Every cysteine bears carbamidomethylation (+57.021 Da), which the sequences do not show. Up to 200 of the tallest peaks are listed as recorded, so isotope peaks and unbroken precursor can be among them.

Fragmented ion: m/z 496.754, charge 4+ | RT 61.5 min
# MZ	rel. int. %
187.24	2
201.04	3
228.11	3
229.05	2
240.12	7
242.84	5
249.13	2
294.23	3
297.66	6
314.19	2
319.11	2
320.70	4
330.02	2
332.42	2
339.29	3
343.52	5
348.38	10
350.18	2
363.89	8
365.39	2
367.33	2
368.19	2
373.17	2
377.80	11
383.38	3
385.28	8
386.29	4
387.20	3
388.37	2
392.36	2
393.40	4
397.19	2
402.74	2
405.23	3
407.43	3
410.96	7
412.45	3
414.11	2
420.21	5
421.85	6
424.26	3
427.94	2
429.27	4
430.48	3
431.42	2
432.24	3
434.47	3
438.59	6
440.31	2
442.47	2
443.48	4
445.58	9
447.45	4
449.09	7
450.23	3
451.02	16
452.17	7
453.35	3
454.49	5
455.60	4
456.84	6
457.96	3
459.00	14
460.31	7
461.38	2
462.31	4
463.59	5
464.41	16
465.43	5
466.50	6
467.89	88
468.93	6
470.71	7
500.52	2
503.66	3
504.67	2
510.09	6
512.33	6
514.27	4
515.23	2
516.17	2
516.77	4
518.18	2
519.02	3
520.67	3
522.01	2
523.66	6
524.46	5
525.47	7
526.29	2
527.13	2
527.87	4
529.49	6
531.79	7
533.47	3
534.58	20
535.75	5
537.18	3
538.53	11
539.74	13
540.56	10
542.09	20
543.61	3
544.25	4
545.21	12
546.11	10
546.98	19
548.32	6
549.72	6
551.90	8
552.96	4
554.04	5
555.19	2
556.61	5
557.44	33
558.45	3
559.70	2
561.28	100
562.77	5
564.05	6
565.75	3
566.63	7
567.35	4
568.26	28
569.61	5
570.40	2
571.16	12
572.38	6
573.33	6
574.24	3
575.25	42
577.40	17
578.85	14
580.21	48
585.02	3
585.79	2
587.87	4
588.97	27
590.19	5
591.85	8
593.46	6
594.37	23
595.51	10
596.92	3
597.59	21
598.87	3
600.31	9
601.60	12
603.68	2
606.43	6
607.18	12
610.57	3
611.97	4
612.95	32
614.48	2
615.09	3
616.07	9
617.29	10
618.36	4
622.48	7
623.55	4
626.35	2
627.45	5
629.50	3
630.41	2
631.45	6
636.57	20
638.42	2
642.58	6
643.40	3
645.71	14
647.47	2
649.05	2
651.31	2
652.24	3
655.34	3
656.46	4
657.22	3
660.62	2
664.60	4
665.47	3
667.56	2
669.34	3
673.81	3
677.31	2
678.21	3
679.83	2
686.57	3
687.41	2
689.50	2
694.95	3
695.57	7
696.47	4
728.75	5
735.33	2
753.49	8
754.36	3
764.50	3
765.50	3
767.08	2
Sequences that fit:
1) DRITMHYTGTLTN[Deamidated]GKKF, 95%
Intensity explained: 12%
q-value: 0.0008
Protein match: Peptidyl-prolyl cis-trans isomerase (fkh1, O42993)
Stretches of unproven order: D1-I3, T4-M5, T8-G9, G14-F17
Peak assignments:
348.38	y(6)(2+)
377.80	b(6)(2+)
385.28	b(3)
534.58	y(10)(2+)
538.53	b(9)(2+)
588.97	b(10)(2+)
594.37	y(5)
595.51	y(5)+i
600.31	b(5)-17
616.07	y(11)(2+)
617.29	b(5)
618.36	b(5)+i
645.71	b(11)(2+)
753.49	b(13)(2+)

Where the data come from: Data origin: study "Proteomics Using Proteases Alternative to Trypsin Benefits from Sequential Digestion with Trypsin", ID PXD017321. Sampled organism(s): Schizosaccharomyces pombe OY26. Experimental condition: strain: oy26; material: whole cell lysate; extract: in-gel digest with AspN. Digested with Asp-N. Spectra were acquired by CID fragmentation; the instrument was LTQ Orbitrap Elite. Expect fragment mass errors of up to 0.5 m/z.